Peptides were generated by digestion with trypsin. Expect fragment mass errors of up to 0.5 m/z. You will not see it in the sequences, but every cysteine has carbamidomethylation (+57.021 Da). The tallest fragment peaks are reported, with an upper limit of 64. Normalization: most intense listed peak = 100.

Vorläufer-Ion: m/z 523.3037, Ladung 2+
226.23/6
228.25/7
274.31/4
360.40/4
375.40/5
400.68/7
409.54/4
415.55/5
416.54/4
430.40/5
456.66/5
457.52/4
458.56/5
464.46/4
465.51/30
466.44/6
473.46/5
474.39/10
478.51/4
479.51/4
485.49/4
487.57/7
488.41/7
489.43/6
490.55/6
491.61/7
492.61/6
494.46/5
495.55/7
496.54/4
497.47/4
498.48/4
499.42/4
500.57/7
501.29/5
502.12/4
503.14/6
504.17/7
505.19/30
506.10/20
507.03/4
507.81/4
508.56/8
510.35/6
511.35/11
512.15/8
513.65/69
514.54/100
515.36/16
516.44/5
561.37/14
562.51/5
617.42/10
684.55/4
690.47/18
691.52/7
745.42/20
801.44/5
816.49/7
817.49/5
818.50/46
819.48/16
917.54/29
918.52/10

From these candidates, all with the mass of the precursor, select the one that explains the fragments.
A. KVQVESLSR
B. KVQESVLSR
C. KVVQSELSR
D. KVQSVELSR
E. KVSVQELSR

The answer is B.

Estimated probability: 99%
Fragment matches: 375.40 y3, 474.39 y4, 561.37 y5, 690.47 y6, 818.50 y7, 917.54 y8, 228.25 b2, 801.44 y7-NH3, 514.54 precursor-H2O++, 562.51 y5 isotope, 691.52 y6 isotope, 819.48 y7 isotope, 918.52 y8 isotope